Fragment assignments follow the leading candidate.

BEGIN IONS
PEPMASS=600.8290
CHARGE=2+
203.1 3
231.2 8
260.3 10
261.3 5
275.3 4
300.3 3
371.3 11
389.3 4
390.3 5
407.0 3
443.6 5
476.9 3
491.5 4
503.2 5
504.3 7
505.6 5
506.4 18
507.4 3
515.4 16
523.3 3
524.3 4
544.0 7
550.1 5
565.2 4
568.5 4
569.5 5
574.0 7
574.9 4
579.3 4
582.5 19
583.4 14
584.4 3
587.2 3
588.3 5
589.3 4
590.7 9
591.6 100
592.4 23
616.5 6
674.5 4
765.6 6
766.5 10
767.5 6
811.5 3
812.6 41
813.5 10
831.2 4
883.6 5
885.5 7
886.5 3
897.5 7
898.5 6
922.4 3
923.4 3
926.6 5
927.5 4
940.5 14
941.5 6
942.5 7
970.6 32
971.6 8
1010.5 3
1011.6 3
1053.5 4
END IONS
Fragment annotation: 203.1 = a2 | 231.2 = b2 | 275.3 = y2 | 371.3 = b4-H2O | 389.3 = b4 | 390.3 = y3 | 503.2 = y4 | 591.6 = p-H2O++ | 616.5 = y5 | 811.5 = b8 | 812.6 = y7 | 813.5 = y7 13C | 883.6 = y8 | 926.6 = b9 | 970.6 = y9 | 971.6 = y9 13C
Putative peptide: TESAPVLLDQK - high
Calculated monoisotopic mass: 1199.6398 Da | Precursor mass error: +3.1 ppm | Cleavages seen: 7 of 10 | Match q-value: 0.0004 | Neutral mass: 1199.643 Da

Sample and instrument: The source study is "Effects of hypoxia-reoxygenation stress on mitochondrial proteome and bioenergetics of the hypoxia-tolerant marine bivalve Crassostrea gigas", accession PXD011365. Organism(s): Magallana gigas. Sample conditions: material: gill mitochondria; extract: phosphoprotein-enriched mitochondrial proteins. The peptides come from proteins digested with trypsin. MS2 resolution: low (0.5 m/z tolerance).